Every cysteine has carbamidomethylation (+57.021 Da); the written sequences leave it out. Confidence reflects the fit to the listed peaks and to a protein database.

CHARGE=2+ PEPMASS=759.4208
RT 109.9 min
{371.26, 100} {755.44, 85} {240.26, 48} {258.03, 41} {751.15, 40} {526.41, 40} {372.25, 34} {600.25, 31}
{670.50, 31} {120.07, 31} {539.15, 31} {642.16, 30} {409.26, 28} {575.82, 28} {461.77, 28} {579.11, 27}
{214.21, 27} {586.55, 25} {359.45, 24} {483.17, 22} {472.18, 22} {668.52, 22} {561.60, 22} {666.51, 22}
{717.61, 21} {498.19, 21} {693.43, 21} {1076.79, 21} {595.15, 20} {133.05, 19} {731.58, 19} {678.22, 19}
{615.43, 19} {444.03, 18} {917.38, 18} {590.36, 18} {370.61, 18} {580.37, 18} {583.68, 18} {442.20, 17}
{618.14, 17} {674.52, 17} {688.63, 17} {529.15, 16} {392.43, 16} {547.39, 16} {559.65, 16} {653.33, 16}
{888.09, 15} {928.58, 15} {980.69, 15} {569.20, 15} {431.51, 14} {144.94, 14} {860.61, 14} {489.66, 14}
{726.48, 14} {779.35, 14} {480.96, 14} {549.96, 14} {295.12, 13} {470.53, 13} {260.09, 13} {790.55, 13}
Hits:
  (carb)-TLIAPSILAADFSR - 45%
  (carb)-TLLAPSILAADFSR - 45%
The sequence fits with Ile and with Leu.
Neutral mass: 1516.827 Da
Peak labels (best match): 120.07 is imm F | 144.94 is b1 | 240.26 is b2-H2O | 258.03 is b2 | 371.26 is b3 | 372.25 is b3 M+1 | 409.26 is y3 | 442.20 is b4 | 539.15 is b5 or y10²⁺ | 595.15 is y5 | 666.51 is y6 | 779.35 is y7 | 1076.79 is y10

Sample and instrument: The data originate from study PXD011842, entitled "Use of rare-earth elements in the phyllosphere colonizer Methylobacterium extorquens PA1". The sample under study is from Methylorubrum extorquens PA1. Conditions of this sample: strain: PA1; material: bacterial cells. The protein sample was treated with trypsin for digestion. Spectra from Orbitrap Fusion, fragmentation method HCD. Fragments were measured at unit resolution, so match them within 0.5 m/z.